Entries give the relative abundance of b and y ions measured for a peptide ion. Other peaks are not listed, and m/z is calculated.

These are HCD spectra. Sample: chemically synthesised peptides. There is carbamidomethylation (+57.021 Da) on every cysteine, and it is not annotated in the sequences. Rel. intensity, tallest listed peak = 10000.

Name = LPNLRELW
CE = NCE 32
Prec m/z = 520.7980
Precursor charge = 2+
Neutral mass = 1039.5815
- m/z: 205.0972, ab: 1600, id: y1
- m/z: 211.1441, ab: 400, id: b2
- m/z: 318.1812, ab: 400, id: y2
- m/z: 325.1870, ab: 400, id: b3
- m/z: 362.2110, ab: 1000, id: b6^2
- m/z: 464.2560, ab: 10000, id: y7^2
- m/z: 603.3250, ab: 900, id: y4
- m/z: 716.4090, ab: 1500, id: y5
- m/z: 723.4148, ab: 2700, id: b6
- m/z: 830.4519, ab: 6401, id: y6
- m/z: 836.4988, ab: 1200, id: b7
- m/z: 927.5047, ab: 5498, id: y7
$$$$

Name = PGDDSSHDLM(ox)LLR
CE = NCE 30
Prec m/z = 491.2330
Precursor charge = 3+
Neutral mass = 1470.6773
- m/z: 155.0815, ab: 3000, id: b2
- m/z: 175.1190, ab: 5098, id: y1
- m/z: 270.1085, ab: 1300, id: b3
- m/z: 288.2030, ab: 900, id: y2
- m/z: 348.6328, ab: 1400, id: b7^2
- m/z: 385.1354, ab: 1801, id: b4
- m/z: 401.2871, ab: 1200, id: y3
- m/z: 406.1463, ab: 4199, id: b8^2
- m/z: 457.2498, ab: 2200, id: y7^2
- m/z: 462.6883, ab: 900, id: b9^2
- m/z: 500.7658, ab: 1000, id: y8^2
- m/z: 536.2060, ab: 1100, id: b10^2
- m/z: 544.2819, ab: 1500, id: y9^2
- m/z: 548.3225, ab: 1500, id: y4
- m/z: 601.7953, ab: 1700, id: y10^2
- m/z: 659.3088, ab: 1500, id: y11^2
- m/z: 661.4066, ab: 2200, id: y5
- m/z: 687.8195, ab: 10000, id: y12^2
- m/z: 696.2584, ab: 700, id: b7
- m/z: 776.4335, ab: 3301, id: y6
- m/z: 913.4924, ab: 1801, id: y7
- m/z: 1000.5244, ab: 300, id: y8
$$$$

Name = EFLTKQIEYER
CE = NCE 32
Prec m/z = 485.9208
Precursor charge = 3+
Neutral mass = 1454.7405
- m/z: 175.1190, ab: 3601, id: y1
- m/z: 234.1161, ab: 400, id: y3^2
- m/z: 277.1183, ab: 800, id: b2
- m/z: 304.1616, ab: 1500, id: y2
- m/z: 467.2249, ab: 10000, id: y3
- m/z: 483.2562, ab: 3799, id: y7^2
- m/z: 533.7800, ab: 3701, id: y8^2
- m/z: 590.3220, ab: 2100, id: y9^2
- m/z: 596.2675, ab: 9399, id: y4
- m/z: 663.8563, ab: 300, id: y10^2
- m/z: 709.3515, ab: 6602, id: y5
- m/z: 747.4036, ab: 300, id: b6
- m/z: 837.4101, ab: 8198, id: y6
- m/z: 965.5051, ab: 1200, id: y7
- m/z: 1066.5527, ab: 400, id: y8
$$$$